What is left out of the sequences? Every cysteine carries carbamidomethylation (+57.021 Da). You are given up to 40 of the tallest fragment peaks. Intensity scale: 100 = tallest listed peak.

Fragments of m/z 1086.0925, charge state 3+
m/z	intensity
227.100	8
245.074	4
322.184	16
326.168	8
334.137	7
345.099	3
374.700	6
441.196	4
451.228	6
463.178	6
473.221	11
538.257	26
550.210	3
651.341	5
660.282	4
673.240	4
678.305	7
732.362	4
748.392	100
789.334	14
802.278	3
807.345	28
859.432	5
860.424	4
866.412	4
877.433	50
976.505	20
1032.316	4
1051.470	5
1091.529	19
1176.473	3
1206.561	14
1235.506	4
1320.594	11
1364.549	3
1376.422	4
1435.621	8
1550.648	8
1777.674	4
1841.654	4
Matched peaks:
| m/z | ion |
|---|---|
| 227.100 | internal-EP |
| 245.074 | internal-DE |
| 322.184 | y2 |
| 326.168 | internal-VEP |
| 334.137 | b3 |
| 345.099 | internal-DDN |
| 374.700 | y6^2+ |
| 441.196 | internal-DVEP |
| 451.228 | y3 |
| 463.178 | b4 |
| 538.257 | y4 |
| 550.210 | b5 |
| 651.341 | y5 |
| 678.305 | b6 |
| 748.392 | y6 |
| 789.334 | b7-H2O |
| 807.345 | b7 |
| 877.433 | y7 |
| 976.505 | y8 |
| 1051.470 | b9 |
| 1091.529 | y9 |
| 1176.473 | y20-H3PO4^2+ |
| 1206.561 | y10 |
| 1235.506 | b11-H3PO4 |
| 1320.594 | y11 |
| 1364.549 | b12-H3PO4 |
| 1435.621 | y12 |
| 1550.648 | y13 |
| 1777.674 | y15-NH3 |
Candidate sequences:
1. FGEESKEPFS[+79.9663]DEDEDDNDDVEPISEFR (99%)
PTMs: phosphorylation on S10; Backbone bonds with an ion: 18 of 26; Taxon: Rattus norvegicus; Measured neutral mass: 3255.256 Da; Residues whose order the peaks leave open: F1-E3, P8-F9, S10-E14, F26-R27

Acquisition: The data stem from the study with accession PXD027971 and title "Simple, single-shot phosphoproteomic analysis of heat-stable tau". Species listed for the study: Macaca mulatta and Rattus norvegicus. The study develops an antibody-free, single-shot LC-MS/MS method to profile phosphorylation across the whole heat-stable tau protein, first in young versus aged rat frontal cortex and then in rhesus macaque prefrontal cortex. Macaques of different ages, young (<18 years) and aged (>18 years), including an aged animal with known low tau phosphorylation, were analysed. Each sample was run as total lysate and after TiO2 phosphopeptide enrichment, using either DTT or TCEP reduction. Digestion: trypsin. Acquisition instrument: Q Exactive.